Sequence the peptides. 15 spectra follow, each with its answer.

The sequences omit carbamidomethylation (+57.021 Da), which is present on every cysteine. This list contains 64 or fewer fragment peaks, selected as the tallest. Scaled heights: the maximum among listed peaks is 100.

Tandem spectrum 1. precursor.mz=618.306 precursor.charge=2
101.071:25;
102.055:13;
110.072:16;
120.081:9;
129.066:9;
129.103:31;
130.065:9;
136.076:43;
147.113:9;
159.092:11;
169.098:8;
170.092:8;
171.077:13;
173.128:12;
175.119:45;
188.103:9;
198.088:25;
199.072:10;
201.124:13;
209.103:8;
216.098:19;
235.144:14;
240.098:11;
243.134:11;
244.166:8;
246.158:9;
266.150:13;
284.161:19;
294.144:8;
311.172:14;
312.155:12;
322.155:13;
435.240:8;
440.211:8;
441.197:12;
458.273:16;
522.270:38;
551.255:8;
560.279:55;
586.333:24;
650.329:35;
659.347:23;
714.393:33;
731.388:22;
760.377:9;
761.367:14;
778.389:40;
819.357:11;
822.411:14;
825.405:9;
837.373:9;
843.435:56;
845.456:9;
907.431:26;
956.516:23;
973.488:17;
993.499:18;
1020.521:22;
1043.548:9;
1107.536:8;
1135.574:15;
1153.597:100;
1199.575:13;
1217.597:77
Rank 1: QSLEQQSLM(+15.99)R
P(correct): 99%
Mods: oxidation on M9
Calculated monoisotopic mass: 1234.5976 Da
Source protein: Sodium stibogluconate resistance protein (Tb07.27E10.660, Q57ZF5)
Residues: 468-477
Observed mass: 1234.597 Da
Order taken from the database: Q1-S2
Annotation: y1 175.119 | y2 322.155 | y3 435.240 | y4 522.270 | y5 650.329 | y6 778.389 | y7 907.431 | y8 1020.521 | b2 216.098 | y4-CH4SO 458.273 | y5-CH4SO 586.333 | y6-CH4SO 714.393 | y6-H2O 760.377 | y6-NH3 761.367 | y7-CH4SO 843.435 | y8-CH4SO 956.516 | y9-CH4SO 1043.548 | b2-H2O 198.088 | b2-NH3 199.072 | b3-H2O 311.172 | b3-NH3 312.155 | b4-H2O 440.211 | b4-NH3 441.197 | a1 101.071 | a2 188.103 | Imm-E 102.055

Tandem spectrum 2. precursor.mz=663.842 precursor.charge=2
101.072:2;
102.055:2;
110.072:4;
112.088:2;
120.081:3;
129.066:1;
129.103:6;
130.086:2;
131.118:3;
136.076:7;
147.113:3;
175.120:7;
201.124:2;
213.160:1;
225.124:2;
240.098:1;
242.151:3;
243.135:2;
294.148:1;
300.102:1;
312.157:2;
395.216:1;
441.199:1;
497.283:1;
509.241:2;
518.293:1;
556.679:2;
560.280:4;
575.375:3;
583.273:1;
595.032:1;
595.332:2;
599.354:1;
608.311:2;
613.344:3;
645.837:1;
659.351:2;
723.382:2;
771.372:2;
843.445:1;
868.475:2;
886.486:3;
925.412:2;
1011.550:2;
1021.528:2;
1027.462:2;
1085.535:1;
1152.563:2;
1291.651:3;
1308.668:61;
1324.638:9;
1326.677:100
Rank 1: IQNSLYVTNM(+15.99)K
P(correct): 90%
Mods: oxidation on M10
Calculated monoisotopic mass: 1325.6649 Da
Source protein: Transmembrane 9 superfamily member (Tb03.26J7.350, Q580M3)
Residues: 86-96
Observed mass: 1325.669 Da
Order taken from the database: I1-Q2, N3-L5, T8-N9
Annotation: y1 147.113 | y2 294.148 | y4 509.241 | y5 608.311 | y6 771.372 | y9 1085.535 | b2 242.151 | y1-H2O 129.103 | y1-NH3 130.086 | y9-CH4SO 1021.528 | b2-NH3 225.124 | p 1326.677 | Imm-Q 101.072 | Imm-Y 136.076

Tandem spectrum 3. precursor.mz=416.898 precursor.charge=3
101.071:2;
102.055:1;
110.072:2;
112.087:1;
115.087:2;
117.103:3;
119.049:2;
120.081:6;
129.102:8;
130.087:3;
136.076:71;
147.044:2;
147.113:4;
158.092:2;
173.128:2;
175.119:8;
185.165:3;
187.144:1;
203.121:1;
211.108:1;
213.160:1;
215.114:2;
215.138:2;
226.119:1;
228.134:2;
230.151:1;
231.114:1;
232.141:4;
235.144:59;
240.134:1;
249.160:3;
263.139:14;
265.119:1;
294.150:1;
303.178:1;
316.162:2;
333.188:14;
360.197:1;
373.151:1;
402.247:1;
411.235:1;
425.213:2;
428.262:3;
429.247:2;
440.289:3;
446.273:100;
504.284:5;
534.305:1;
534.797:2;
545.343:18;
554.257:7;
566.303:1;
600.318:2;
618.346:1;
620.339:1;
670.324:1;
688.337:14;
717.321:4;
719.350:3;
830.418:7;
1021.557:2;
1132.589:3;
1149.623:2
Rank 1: VQFNQKPLM(+15.99)K
P(correct): 90%
Mods: oxidation on M9
Calculated monoisotopic mass: 1247.6696 Da
Source protein: 2,3-bisphosphoglycerate-independent phosphoglycerate mutase (PGAM, Q38AH1)
Residues: 387-396
Observed mass: 1247.672 Da
Order taken from the database: F3-K6, P7-L8
Annotation: y1 147.113 | y2 294.150 | y4 504.284 | y8 1021.557 | y9 1149.623 | b2 228.134 | y1-H2O 129.102 | y1-NH3 130.087 | y2-CH4SO 230.151 | y4-CH4SO 440.289 | y9-NH3 1132.589 | b2-NH3 211.108 | Imm-Q 101.071 | Imm-F 120.081

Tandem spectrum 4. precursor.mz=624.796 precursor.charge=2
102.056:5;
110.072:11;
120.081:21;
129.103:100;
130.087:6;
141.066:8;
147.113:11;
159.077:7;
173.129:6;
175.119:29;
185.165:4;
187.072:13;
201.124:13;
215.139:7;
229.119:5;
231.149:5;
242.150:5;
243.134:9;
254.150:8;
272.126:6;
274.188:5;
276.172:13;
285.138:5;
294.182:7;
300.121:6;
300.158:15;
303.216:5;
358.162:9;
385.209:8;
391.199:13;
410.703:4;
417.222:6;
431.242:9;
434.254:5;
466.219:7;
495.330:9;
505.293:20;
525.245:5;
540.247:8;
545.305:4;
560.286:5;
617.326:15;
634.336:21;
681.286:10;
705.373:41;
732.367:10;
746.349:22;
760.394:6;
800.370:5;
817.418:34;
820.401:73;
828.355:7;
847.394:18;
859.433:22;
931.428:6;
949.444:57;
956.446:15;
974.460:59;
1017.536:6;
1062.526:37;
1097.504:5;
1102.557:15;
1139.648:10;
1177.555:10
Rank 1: ADLEDAEAMKR
P(correct): 99%
Mods: none
Calculated monoisotopic mass: 1247.5816 Da
Observed mass: 1247.577 Da
Order taken from the database: none
Annotation: y1 175.119 | y2 303.216 | y3 434.254 | y4 505.293 | y5 634.336 | y6 705.373 | y7 820.401 | y7++ 410.703 | y8 949.444 | y9 1062.526 | y10 1177.555 | b2 187.072 | b3 300.158 | y8-H2O 931.428 | y8-H2O++ 466.219 | a2 159.077 | int AEA 272.126 | int DLE 358.162 | Imm-E 102.056

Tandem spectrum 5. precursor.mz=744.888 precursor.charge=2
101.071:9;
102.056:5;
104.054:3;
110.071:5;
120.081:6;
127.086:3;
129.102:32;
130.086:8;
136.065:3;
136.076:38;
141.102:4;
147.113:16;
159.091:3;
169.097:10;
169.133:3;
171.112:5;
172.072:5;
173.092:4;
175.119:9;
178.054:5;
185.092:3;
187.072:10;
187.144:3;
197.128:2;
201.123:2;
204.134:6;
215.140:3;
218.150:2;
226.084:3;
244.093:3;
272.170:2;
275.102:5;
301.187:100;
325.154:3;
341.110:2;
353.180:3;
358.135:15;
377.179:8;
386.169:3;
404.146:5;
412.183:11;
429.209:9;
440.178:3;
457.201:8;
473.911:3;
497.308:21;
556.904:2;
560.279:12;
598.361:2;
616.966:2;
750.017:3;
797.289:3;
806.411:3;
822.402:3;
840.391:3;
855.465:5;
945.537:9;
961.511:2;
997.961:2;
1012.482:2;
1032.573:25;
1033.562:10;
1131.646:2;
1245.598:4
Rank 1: ADGNVSTVFTPVPGK
P(correct): 99%
Mods: none
Calculated monoisotopic mass: 1487.7620 Da
Source protein: Uncharacterized protein (Tb11.02.1320, Q386D1)
Residues: 130-144
Observed mass: 1487.761 Da
Order taken from the database: A1-D2, T7-F9, P11-V12
Annotation: y1 147.113 | y2 204.134 | y3 301.187 | y5 497.308 | y6 598.361 | y9 945.537 | y10 1032.573 | y11 1131.646 | b2 187.072 | b3 244.093 | b4 358.135 | b5 457.201 | y1-H2O 129.102 | y1-NH3 130.086 | b3-H2O 226.084 | b4-NH3 341.110 | b5-NH3 440.178 | a5 429.209 | int PV-CO 169.133 | int GN 172.072 | int PV 197.128 | int TV 201.123 | int DGNV 386.169 | Imm-F 120.081

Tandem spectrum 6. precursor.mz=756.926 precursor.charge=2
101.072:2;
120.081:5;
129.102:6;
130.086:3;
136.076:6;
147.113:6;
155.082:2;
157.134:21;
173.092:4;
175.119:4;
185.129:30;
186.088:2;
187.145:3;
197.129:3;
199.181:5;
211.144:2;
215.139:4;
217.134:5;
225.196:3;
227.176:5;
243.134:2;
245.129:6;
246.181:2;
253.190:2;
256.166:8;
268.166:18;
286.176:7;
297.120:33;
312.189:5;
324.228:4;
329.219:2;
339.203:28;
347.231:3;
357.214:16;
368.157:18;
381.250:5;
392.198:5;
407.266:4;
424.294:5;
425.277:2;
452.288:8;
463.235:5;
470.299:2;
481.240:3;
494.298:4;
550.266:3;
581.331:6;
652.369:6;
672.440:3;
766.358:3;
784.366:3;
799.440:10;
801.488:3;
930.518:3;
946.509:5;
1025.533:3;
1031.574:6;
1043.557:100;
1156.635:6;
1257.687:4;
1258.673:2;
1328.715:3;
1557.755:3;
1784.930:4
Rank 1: ALATLPFFASFSLK
P(correct): 99%
Mods: none
Calculated monoisotopic mass: 1511.8388 Da
Source protein: Tb-292 membrane associated protein (Tb03.5L5.760, Q580S2)
Residues: 964-977
Observed mass: 1511.837 Da
Order taken from the database: A1-L2, S12-L13
Annotation: y1 147.113 | y3 347.231 | y4 494.298 | y5 581.331 | y6 652.369 | y7 799.440 | y8 946.509 | y9 1043.557 | y10 1156.635 | y11 1257.687 | y12 1328.715 | b2 185.129 | b3 256.166 | b4 357.214 | b5 470.299 | y1-H2O 129.102 | y1-NH3 130.086 | y3-H2O 329.219 | b4-H2O 339.203 | b5-H2O 452.288 | a2 157.134 | int AT-H2O 155.082 | int AT 173.092 | int TL-CO 187.145 | int TL-H2O 197.129 | int LP 211.144 | int TL 215.139 | int PF-CO 217.134 | int PF 245.129 | int LAT-H2O 268.166 | int LAT 286.176 | int PFF 392.198 | int PFFA 463.235 | int PFFAS 550.266 | Imm-F 120.081

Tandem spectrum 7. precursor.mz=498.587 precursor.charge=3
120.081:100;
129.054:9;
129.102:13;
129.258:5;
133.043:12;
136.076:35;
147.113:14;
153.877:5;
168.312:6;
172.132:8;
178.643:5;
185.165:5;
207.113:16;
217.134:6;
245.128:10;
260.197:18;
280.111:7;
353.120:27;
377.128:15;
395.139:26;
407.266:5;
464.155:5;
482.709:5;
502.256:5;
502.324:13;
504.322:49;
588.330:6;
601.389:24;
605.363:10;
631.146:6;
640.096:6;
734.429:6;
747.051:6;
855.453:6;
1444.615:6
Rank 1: AYCFSIFTPFLK
P(correct): 99%
Mods: only the fixed ones
Calculated monoisotopic mass: 1492.7425 Da
Source protein: Nodulin-like domain-containing protein (Tb03.26J7.120, Q580N5)
Residues: 17-28
Observed mass: 1492.739 Da
Order taken from the database: A1-C3, F4-F7
Annotation: y1 147.113 | y2 260.197 | y3 407.266 | y4 504.322 | y5 605.363 | b3 395.139 | y1-H2O 129.102 | y6-H2O 734.429 | b3-H2O 377.128 | a2 207.113 | int PF-CO 217.134 | int PF 245.128 | Imm-F 120.081 | Imm-C(cam) 133.043 | Imm-Y 136.076

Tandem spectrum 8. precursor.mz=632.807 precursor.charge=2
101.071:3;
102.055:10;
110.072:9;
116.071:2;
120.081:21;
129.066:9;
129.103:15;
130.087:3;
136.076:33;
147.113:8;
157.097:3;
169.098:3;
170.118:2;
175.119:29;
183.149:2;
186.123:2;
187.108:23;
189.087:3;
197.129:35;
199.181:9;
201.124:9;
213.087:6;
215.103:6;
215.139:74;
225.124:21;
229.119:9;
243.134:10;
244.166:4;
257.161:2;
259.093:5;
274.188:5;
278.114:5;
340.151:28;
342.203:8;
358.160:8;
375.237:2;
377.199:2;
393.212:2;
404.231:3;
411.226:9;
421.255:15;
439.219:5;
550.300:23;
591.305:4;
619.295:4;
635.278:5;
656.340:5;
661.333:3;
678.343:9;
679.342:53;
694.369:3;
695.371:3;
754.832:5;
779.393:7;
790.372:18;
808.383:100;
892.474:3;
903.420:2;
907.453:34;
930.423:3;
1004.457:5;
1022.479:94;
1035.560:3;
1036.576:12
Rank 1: EIDVEEEFVR
P(correct): 99%
Mods: none
Calculated monoisotopic mass: 1263.5983 Da
Source protein: Paraflagellar rod protein (Tb03.5L5.480, Q580U4)
Residues: 618-627
Observed mass: 1263.599 Da
Order taken from the database: E1-I2
Annotation: y1 175.119 | y2 274.188 | y3 421.255 | y4 550.300 | y5 679.342 | y6 808.383 | y7 907.453 | y8 1022.479 | b2 243.134 | b3 358.160 | y2-NH3 257.161 | y3-NH3 404.231 | y5-H2O 661.333 | y6-H2O 790.372 | b2-H2O 225.124 | b3-H2O 340.151 | b4-H2O 439.219 | a1 102.055 | a2 215.139 | int DV-CO 187.108 | int ID-CO 201.124 | int DV 215.103 | int ID 229.119 | int EE 259.093 | Imm-F 120.081

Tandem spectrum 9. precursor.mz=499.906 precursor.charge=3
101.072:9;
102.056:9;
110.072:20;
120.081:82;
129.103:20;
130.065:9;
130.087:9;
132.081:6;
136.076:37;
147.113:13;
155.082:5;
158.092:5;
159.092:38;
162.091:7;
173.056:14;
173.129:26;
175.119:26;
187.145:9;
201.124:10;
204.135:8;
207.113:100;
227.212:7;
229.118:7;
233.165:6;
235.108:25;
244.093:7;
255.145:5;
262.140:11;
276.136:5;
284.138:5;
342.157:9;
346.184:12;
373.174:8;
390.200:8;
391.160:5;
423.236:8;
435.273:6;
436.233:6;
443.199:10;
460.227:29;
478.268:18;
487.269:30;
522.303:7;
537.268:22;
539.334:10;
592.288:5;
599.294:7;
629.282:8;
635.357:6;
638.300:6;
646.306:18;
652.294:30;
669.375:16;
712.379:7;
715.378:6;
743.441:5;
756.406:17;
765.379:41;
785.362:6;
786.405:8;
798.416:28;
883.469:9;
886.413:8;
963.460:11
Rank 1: FGHVTYFWNGNR
P(correct): 90%
Mods: none
Calculated monoisotopic mass: 1496.6949 Da
Source protein: 2,3-bisphosphoglycerate-independent phosphoglycerate mutase (PGAM, Q38AH1)
Residues: 357-368
Observed mass: 1496.696 Da
Order taken from the database: F1-H3, V4-F7, G10-N11
Annotation: y1 175.119 | y3 346.184 | y4 460.227 | y5 646.306 | b3 342.157 | y1-NH3 158.092 | y4-NH3 443.199 | y5-NH3 629.282 | y10-H2O++ 638.300 | Imm-H 110.072 | Imm-F 120.081 | Imm-Y 136.076 | Imm-W 159.092

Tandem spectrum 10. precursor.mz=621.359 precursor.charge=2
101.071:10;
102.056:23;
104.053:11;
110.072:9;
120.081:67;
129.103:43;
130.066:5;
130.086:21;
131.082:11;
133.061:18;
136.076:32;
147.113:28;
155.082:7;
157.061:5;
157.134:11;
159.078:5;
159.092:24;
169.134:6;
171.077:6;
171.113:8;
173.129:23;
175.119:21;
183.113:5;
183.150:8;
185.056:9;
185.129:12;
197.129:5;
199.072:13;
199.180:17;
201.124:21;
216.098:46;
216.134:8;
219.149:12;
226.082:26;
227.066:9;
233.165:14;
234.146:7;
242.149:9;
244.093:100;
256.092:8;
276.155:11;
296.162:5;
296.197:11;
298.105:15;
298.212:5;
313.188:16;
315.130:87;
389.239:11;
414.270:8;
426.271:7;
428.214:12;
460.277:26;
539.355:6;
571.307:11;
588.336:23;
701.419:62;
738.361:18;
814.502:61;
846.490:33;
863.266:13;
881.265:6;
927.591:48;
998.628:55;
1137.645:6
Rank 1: NEALLLQALEK
P(correct): 99%
Mods: none
Calculated monoisotopic mass: 1240.7027 Da
Source protein: Major vault protein (Tb927.5.4460, Q57Z03)
Residues: 330-340
Observed mass: 1240.703 Da
Order taken from the database: N1-E2
Annotation: y1 147.113 | y2 276.155 | y3 389.239 | y4 460.277 | y5 588.336 | y6 701.419 | y7 814.502 | y8 927.591 | y9 998.628 | b2 244.093 | b3 315.130 | b4 428.214 | y1-H2O 129.103 | y1-NH3 130.086 | y5-NH3 571.307 | b2-H2O 226.082 | b2-NH3 227.066 | b3-NH3 298.105 | a2 216.098 | int AL-CO 157.134 | int AL 185.129 | int LQ 242.149 | int ALL 298.212 | int LQA 313.188 | int LLQA 426.271 | Imm-Q 101.071 | Imm-E 102.056

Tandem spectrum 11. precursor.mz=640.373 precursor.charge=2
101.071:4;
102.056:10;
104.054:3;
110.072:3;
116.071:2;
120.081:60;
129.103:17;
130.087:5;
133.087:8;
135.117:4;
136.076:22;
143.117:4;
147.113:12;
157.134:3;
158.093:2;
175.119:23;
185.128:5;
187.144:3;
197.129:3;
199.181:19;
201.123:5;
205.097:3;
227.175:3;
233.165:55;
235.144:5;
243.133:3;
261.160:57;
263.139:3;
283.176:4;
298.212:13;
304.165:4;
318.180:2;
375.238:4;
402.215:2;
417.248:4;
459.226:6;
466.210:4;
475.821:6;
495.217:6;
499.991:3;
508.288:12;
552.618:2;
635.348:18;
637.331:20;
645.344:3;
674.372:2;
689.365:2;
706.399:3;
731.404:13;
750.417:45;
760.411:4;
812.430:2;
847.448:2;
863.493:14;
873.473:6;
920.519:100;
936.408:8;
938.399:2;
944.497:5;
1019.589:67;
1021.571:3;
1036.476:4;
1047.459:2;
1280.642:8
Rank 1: LFVGILESFVR
P(correct): 99%
Mods: none
Calculated monoisotopic mass: 1278.7336 Da
Source protein: ubiquitinyl hydrolase 1 (Tb09.211.4910, Q38D19)
Residues: 273-283
Observed mass: 1278.731 Da
Order taken from the database: L1-F2, S8-V10
Annotation: y1 175.119 | y4 508.288 | y5 637.331 | y6 750.417 | y7 863.493 | y8 920.519 | y9 1019.589 | b2 261.160 | b4 417.248 | y1-NH3 158.093 | a2 233.165 | int IL-CO 199.181 | int IL 227.175 | int LE 243.133 | int FVG 304.165 | Imm-E 102.056 | Imm-F 120.081

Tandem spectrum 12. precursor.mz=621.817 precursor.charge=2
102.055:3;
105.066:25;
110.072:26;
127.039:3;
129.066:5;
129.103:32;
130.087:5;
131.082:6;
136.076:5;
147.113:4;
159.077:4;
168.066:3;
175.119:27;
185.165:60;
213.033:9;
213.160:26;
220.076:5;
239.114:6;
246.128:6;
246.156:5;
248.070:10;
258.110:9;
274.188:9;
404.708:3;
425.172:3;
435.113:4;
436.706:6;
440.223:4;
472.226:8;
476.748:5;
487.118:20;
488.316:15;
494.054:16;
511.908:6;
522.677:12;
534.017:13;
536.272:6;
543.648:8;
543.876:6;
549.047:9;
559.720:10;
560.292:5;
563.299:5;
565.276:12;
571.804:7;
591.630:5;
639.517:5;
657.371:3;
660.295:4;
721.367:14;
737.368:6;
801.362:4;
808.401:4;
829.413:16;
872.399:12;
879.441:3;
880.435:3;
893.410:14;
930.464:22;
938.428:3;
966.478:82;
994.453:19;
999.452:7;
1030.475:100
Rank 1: IVSAAM(+15.99)NHEVR
P(correct): 99%
Mods: oxidation on M6
Calculated monoisotopic mass: 1241.6187 Da
Source protein: Uncharacterized protein (Tb07.26A24.470, Q57X86)
Residues: 599-609
Observed mass: 1241.619 Da
Order taken from the database: M6-E9
Annotation: y1 175.119 | y2 274.188 | y6 801.362 | y7 872.399 | y7++ 436.706 | y8++ 472.226 | y9 1030.475 | y10++ 565.276 | b2 213.160 | y6-CH4SO 737.368 | y7-CH4SO++ 404.708 | y8-CH4SO 879.441 | y8-CH4SO++ 440.223 | y9-CH4SO 966.478 | a2 185.165 | Imm-E 102.055 | Imm-H 110.072

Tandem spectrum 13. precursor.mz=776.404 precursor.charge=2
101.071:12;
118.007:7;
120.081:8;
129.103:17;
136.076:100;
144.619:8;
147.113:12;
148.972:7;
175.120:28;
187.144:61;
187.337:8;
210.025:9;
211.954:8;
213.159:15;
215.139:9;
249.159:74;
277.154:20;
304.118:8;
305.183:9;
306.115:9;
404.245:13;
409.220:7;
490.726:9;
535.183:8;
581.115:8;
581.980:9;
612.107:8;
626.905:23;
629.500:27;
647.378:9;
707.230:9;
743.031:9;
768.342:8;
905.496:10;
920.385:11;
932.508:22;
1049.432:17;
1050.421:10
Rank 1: YIASNAGVEGSVVASK
P(correct): 90%
Mods: none
Calculated monoisotopic mass: 1550.7940 Da
Source protein: Chaperonin Hsp60, mitochondrial, putative (Tb11.01.6680, Q381T1)
Residues: 471-486
Observed mass: 1550.793 Da
Order taken from the database: Y1-I2, A3-A6, G7-E9, G10-V12, A14-S15
Annotation: y1 147.113 | y3 305.183 | y4 404.245 | y7 647.378 | y10 932.508 | b2 277.154 | y1-H2O 129.103 | a2 249.159 | Imm-Y 136.076

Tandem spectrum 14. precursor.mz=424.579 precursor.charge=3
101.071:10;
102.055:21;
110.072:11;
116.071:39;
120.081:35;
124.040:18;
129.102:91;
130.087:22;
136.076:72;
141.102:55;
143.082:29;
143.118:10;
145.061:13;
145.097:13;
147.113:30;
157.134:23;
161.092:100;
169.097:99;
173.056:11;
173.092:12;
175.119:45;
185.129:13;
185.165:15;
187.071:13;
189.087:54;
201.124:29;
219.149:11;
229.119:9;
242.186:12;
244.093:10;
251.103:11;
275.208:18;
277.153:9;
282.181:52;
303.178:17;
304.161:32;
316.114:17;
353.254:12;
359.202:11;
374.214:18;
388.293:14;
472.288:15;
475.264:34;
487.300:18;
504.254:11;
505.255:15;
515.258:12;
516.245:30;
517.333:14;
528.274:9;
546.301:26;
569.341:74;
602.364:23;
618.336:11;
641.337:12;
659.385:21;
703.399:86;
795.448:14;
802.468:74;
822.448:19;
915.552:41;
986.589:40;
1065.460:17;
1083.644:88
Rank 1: TSPALVGEELKK
P(correct): 99%
Mods: none
Calculated monoisotopic mass: 1270.7133 Da
Source protein: arginine--tRNA ligase (Tb11.46.0008, Q386W0)
Residues: 65-76
Observed mass: 1270.715 Da
Order taken from the database: T1-S2, G7-E8
Annotation: y1 147.113 | y2 275.208 | y3 388.293 | y4 517.333 | y6 703.399 | y7 802.468 | y8 915.552 | y9 986.589 | y10 1083.644 | b2 189.087 | y1-H2O 129.102 | y1-NH3 130.087 | a2 161.092 | int PAL 282.181 | int GEE 316.114 | Imm-E 102.055

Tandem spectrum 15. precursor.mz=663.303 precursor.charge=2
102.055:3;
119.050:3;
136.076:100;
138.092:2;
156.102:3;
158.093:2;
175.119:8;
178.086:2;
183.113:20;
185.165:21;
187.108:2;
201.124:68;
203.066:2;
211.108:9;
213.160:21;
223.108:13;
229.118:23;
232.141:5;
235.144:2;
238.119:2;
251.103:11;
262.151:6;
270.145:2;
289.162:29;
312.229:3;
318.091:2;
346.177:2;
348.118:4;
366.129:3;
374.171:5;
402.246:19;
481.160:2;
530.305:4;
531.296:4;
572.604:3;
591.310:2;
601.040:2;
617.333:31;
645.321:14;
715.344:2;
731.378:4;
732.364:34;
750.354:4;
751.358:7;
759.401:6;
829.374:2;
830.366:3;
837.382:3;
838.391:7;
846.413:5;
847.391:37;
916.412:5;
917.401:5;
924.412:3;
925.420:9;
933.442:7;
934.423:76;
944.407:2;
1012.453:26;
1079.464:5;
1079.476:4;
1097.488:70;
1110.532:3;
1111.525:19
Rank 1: DIYPGM(+15.99)HYASR
P(correct): 99%
Mods: oxidation on M6
Calculated monoisotopic mass: 1324.5870 Da
Observed mass: 1324.591 Da
Order taken from the database: D1-I2, G5-H7, Y8-A9
Annotation: y1 175.119 | y2 262.151 | y7 837.382 | y8 934.423 | y9 1097.488 | b2 229.118 | b7 830.366 | y1-NH3 158.093 | y8-H2O 916.412 | y8-NH3 917.401 | y9-H2O 1079.476 | b2-H2O 211.108 | b3-H2O 374.171 | a2 201.124 | Imm-Y 136.076

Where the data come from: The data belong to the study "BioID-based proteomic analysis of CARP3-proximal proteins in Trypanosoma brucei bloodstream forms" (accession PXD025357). Material from Trypanosoma brucei was analysed. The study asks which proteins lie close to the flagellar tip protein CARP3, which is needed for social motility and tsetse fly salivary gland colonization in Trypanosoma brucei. For digestion, trypsin was used. Instrument of acquisition: Q Exactive. Processing: isotope clusters collapsed and converted to charge 1; other peaks left as measured.